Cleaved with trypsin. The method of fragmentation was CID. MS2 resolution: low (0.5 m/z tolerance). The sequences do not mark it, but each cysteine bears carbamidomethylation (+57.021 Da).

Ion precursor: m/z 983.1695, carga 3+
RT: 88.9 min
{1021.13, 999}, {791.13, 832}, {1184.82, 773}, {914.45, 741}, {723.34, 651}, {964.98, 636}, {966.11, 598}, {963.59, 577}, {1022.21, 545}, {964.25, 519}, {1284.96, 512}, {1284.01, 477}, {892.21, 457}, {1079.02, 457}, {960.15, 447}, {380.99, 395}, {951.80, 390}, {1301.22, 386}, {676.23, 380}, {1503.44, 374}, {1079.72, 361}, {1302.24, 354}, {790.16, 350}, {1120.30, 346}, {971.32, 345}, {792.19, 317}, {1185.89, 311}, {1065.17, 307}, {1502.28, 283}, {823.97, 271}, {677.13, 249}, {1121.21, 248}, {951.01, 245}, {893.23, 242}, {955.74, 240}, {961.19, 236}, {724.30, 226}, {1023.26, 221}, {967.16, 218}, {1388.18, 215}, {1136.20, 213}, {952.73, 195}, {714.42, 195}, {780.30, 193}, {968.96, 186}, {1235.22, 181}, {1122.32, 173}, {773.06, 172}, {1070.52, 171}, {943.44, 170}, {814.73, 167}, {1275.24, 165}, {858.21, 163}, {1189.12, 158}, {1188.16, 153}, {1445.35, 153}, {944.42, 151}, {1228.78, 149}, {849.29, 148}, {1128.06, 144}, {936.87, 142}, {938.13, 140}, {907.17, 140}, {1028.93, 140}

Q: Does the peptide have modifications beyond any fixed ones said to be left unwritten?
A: No, none to report.

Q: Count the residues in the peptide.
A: A total of 28 residues.

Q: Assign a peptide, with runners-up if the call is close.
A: YGQAGEALGLDLLSNPDLVETDPVVSFK
Est. probability: 99%

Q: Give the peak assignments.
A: y3 = 380.99 | y6 = 676.23 | y13 2+ = 723.34 | b8-NH3 = 773.06 | y14 2+ = 780.30 | b8 = 790.16 | y7 = 791.13 | y7 M+1 = 792.19 | y15-H2O 2+ = 814.73 | y15 2+ = 823.97 | b17 2+ = 858.21 | y8 = 892.21 | y8 M+1 = 893.23 | b18 2+ = 914.45 | y17 2+ = 936.87 | b10 = 960.15 | b10 M+1 = 961.19 | b19 2+ = 963.59 | y9 = 1021.13 | y9 M+1 = 1022.21 | b21 2+ = 1079.02 | y20 2+ = 1079.72 | y10 = 1120.30 | y10 M+1 = 1121.21 | b22 2+ or y21 2+ = 1136.20 | b23 2+ = 1184.82 | b25 2+ = 1284.01 | y13 = 1445.35

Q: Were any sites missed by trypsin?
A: No missed sites.

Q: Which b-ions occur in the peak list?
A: b8, b10, b17, b18, b19, b21, b23 and b25.